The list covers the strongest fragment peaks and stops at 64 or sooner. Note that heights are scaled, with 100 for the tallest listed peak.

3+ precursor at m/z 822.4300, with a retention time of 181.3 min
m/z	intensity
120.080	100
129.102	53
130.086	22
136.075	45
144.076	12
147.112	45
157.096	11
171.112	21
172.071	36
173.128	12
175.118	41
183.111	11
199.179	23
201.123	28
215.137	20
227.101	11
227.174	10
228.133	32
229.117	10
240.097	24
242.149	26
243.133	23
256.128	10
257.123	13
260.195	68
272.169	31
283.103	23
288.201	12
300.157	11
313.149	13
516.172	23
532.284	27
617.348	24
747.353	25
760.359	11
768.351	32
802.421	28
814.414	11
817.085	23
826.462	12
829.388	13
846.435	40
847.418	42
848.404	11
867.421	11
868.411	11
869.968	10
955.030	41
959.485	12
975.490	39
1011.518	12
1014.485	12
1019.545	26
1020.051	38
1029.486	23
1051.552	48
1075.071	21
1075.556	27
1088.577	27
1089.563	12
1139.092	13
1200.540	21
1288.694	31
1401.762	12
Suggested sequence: [Carbamyl]-QQQEGLSHLISIIKDDLEDIK
Posterior probability: 99%
Alternatives: none
Modifications: carbamylation on the N-terminus; Elemental formula: C106H177N29O38; Theoretical neutral mass: 2464.2809 Da; Error: -5.2 ppm; Intensity explained: 36%; Backbone bonds with an ion: 12 of 20; Source protein: Nucleoporin p54 (NUP54, Q7Z3B4); Species: Homo sapiens; Precursor neutral mass: 2464.268 Da
Fragment annotation:
* 129.102 = y1-H2O
* 130.086 = y1-NH3
* 144.076 = a1
* 147.112 = y1
* 172.071 = b1
* 260.195 = y2
* 283.103 = b2-NH3
* 617.348 = y5
* 826.462 = y14^2
* 829.388 = y7-H2O
* 869.968 = y15^2
* 955.030 = y17^2
* 975.490 = y8
* 1019.545 = y18^2
* 1020.051 = y18^2 isotope
* 1075.071 = y19-NH3^2
* 1088.577 = y9
* 1139.092 = y20-NH3^2
* 1288.694 = y11
* 1401.762 = y12

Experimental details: Sample: Homo sapiens. The sample: run type: fraction series; strain: HEK293; material: cells; dose: 1 mg peptide; fraction: 01. Enzymatic digestion was performed using trypsin. Peptides were fragmented with HCD.